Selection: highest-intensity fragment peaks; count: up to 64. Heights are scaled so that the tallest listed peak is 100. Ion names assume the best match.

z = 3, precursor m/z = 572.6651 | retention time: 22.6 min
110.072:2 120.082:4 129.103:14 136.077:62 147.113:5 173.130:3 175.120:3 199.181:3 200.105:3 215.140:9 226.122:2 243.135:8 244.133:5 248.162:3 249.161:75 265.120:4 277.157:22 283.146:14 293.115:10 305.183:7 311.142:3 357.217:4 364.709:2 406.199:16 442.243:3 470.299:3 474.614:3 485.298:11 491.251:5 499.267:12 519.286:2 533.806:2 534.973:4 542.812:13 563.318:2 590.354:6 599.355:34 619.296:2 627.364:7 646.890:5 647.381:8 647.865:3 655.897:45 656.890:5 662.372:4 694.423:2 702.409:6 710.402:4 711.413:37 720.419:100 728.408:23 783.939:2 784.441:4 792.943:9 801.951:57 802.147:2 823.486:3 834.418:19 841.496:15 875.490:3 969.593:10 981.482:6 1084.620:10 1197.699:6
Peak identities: y13(2+) = 720.42, a2 = 249.16, immonium Y = 136.08, y14(2+) = 801.95, y12(2+) = 655.90, y13-H2O(2+) = 711.41, y11(2+) = 599.36, y7 = 728.41, b2 = 277.16, b3 = 406.20, y8 = 841.50, y1-H2O = 129.10, y10(2+) = 542.81, y5 = 499.27, y9(2+) = 485.30, internal YE = 293.12, y10 = 1084.62, y9 = 969.59, internal IT = 215.14, y14-H2O(2+) = 792.94, y12-NH3(2+) = 647.38, internal EI = 243.14, y6 = 627.36, y3 = 305.18, y11 = 1197.70, y11-H2O(2+) = 590.35, y12-H2O(2+) = 646.89, y1 = 147.11, internal DK = 244.13, y14(3+) = 534.97, internal LDK = 357.22, y7-H2O = 710.40, internal YE-CO = 265.12, y8-H2O = 823.49, internal ILDK = 470.30, y4 = 442.24, b7 = 875.49, y2 = 248.16, y10-H2O(2+) = 533.81, b4 = 519.29, immonium H = 110.07, y7(2+) = 364.71
Sequence: LYEILDKITKGHGTK
Assignment confidence: 99%
Close rivals: none
PTMs: none | Elemental formula: C78H130N20O23 | Precursor error: +6.8 ppm | Bond coverage: 14 of 14 | Protein match: NADH-quinone oxidoreductase subunit F (C3Y92_00835, A0A4P6HFD4) | Neutral mass: 1714.973 Da | Order not fixed by the main ion series: none

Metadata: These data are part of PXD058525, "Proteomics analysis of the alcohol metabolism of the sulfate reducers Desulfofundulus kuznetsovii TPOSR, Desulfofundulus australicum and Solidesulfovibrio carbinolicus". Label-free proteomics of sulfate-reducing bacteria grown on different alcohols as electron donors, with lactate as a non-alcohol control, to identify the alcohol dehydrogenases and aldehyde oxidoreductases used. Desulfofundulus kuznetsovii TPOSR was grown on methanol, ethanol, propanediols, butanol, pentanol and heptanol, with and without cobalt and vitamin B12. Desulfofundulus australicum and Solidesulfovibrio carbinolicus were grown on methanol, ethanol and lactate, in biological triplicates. The protein sample was treated with trypsin for digestion. The fragmentation method was HCD, and the measurements were made on Orbitrap Exploris 480.